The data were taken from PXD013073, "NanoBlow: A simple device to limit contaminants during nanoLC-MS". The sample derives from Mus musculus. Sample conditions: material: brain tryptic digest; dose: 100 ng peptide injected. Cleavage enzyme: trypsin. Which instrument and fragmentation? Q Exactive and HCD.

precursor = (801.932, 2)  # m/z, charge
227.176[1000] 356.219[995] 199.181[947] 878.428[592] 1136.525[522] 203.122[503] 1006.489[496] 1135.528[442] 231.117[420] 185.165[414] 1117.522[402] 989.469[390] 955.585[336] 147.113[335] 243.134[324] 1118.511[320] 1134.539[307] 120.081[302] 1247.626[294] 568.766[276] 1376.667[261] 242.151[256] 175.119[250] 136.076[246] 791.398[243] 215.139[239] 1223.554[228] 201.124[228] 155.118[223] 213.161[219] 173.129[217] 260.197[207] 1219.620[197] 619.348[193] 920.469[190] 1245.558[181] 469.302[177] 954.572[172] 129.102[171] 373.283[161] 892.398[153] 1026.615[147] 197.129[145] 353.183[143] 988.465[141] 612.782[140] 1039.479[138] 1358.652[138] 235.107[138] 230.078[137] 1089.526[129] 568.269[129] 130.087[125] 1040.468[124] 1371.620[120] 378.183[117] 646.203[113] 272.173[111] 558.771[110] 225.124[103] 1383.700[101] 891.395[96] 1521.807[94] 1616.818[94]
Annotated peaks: y1+ at 147.113, y2+ at 260.197, y3+ at 373.283, y5+ at 619.348, y7+ at 791.398, y8+ at 878.428, y9+ at 1006.489, y10+ at 1134.539, y11+ at 1247.626, y12+ at 1376.667, b2+ at 227.176, b3+ at 356.219, b4+ at 469.302, y1-H2O+ at 129.102, y1-NH3+ at 130.087, y9-H2O+ at 988.465, y9-NH3+ at 989.469, y10-NH3+ at 1117.522, y10-H2O++ at 558.771, y12-H2O+ at 1358.652, a2+ at 199.181, int. LE-CO at 215.139, int. LE-H2O at 225.124, int. LQ at 242.151, int. LE at 243.134
Sequences that fit:
1) ILELQQSGDMDILK, almost certain
Modifications: none
Observed mass: 1601.849 Da
Order taken from the database: G8-D9, M10-D11